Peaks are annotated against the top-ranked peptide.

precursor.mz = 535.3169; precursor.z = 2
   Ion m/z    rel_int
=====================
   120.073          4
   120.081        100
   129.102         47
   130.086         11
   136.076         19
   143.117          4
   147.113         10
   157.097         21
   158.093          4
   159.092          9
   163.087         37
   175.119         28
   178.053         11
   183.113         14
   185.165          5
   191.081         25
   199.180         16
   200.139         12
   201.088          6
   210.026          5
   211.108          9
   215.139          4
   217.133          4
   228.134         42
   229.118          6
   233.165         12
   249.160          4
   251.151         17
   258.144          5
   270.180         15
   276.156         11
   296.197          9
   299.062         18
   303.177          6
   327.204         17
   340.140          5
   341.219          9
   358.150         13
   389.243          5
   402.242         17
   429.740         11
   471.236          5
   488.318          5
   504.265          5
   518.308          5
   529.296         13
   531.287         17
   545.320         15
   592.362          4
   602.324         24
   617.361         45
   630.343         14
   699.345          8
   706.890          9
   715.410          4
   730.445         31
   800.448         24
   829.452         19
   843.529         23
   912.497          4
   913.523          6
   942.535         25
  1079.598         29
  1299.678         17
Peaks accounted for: 147.113 -> y1 | 276.156 -> y2 | 529.296 -> y5 | 630.343 -> y6 | 800.448 -> y8 | 913.523 -> y9 | 157.097 -> b1 | 270.180 -> b2 | 327.204 -> b3 | 130.086 -> y1-17 | 258.144 -> y2-18 | 129.102 -> a1
Suggested sequence: (carb)-LLGLTGPVEK (probable)
PTMs: carbamylation on the N-terminus
Backbone bonds with an ion: 7 of 9
Source protein: Uncharacterized protein (NEMVEDRAFT_v1g79458, A7REY8)

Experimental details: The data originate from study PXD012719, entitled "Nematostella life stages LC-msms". Source organism: Nematostella vectensis. Digestion: trypsin. The instrument was Q Exactive. The peak lists were processed by MaxQuant, which moves fragments of known charge to their 1+ m/z.